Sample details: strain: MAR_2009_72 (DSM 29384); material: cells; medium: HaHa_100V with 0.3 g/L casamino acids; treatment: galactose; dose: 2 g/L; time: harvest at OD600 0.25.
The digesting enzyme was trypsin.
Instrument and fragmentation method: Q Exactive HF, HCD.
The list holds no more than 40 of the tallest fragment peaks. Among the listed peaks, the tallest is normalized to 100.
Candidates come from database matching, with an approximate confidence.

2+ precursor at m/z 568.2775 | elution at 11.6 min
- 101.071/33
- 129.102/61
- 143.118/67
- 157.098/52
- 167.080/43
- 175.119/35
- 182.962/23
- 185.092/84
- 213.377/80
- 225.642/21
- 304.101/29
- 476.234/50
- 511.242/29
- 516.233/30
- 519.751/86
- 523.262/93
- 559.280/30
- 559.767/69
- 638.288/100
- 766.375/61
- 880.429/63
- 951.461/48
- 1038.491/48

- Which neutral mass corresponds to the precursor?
  The m/z less the proton mass (1.00728), all multiplied by 2, is 1134.540 Da.

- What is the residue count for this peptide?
  The peptide has 10 residues.

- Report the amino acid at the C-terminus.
  Arginine [R].

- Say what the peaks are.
  y1 +R 175.119 | y4 +QYG 523.262 | y5 +D 638.288 | y6 +K 766.375 | y7 +N 880.429 | y8 +A 951.461 | y8++ 476.234 | y9 +S 1038.491 | y9++ 519.751 | b2 +PS 185.092 | y9-NH3++ 511.242 | b2-H2O 167.080 | a2 157.098 | precursor-NH3++ 559.767 | immonium Q 101.071

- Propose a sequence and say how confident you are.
  PSANKDQYGR
Assignment confidence: 99%

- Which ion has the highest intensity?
  m/z 638.288 is due to y5, that is, the last 5 residues (DQYGR), charge 1+.

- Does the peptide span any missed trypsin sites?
  1, on the C-terminal side of K5.

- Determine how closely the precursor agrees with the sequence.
  The m/z calculates to 568.2782, so the error is -1.2 ppm.